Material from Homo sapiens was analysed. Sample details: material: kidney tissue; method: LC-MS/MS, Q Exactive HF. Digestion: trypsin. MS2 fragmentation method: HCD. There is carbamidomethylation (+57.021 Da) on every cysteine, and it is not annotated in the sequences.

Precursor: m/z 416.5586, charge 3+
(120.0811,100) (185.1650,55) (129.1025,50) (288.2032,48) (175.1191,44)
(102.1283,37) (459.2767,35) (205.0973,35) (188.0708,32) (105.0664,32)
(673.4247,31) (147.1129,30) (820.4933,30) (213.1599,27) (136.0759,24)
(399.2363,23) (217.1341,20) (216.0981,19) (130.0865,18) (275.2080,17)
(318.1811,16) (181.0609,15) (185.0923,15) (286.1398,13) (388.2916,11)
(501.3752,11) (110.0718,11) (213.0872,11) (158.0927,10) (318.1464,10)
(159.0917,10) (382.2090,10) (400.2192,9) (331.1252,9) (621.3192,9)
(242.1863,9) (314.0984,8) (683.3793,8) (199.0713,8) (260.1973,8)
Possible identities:
1. SQDPFGDLLKK	secure
PTMs: none | Molecular formula: C56H90N14O18 | Calculated monoisotopic mass: 1246.6558 Da | Error: -1.4 ppm | Share of listed intensity explained: 43% | Bonds covered: 8 of 10 | Precursor neutral mass: 1246.654 Da
Assignments: {"120.0811": "immonium F", "129.1025": "y1-H2O", "130.0865": "y1-NH3", "147.1129": "y1", "199.0713": "b2-NH3", "216.0981": "b2", "275.2080": "y2", "286.1398": "internal-GDL", "314.0984": "b3-NH3", "331.1252": "b3", "388.2916": "y3", "459.2767": "y8^2+", "501.3752": "y4", "673.4247": "y6", "820.4933": "y7"}